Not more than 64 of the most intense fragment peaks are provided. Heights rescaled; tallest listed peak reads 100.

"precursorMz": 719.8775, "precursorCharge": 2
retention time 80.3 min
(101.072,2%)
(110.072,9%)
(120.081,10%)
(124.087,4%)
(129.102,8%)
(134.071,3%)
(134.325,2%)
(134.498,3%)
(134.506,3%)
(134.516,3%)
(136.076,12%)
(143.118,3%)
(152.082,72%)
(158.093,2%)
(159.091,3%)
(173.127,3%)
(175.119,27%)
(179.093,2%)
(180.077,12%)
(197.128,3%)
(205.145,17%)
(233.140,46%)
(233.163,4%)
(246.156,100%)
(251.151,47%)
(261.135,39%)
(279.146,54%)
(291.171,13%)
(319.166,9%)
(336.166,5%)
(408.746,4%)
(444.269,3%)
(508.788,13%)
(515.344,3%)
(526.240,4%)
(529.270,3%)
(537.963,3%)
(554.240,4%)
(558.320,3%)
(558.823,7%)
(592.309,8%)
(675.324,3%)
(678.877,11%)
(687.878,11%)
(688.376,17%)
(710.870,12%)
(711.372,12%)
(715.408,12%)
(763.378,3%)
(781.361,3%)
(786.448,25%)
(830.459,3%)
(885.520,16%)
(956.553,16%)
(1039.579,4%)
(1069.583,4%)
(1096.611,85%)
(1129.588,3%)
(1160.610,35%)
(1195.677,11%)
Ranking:
1. [Acetyl]-HVGM[Oxidation]AVAGLLADAR: 0.75
Observed mass: 1437.740 Da
Annotation:
mz,ion
175.119,y1
246.156,y2
715.408,y7
786.448,y8
885.520,y9
956.553,y10
1160.610,y12
180.077,b1
279.146,b2
336.166,b3
554.240,b5
781.361,b8
158.093,y1-NH3
1096.611,y12-CH4SO
1195.677,y13-CH4SO
261.135,b2-H2O
830.459,b9-CH4SO
152.082,a1
251.151,a2
687.878,precursor-CH4SO^2
710.870,precursor-H2O^2
110.072,imm(H)
688.376,precursor-CH4SO^2 M+1
711.372,precursor-H2O^2 M+1

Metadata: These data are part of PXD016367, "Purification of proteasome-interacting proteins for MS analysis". organism=Homo sapiens. Protein cleavage by trypsin. Fragmentation by HCD; spectra measured on Q Exactive.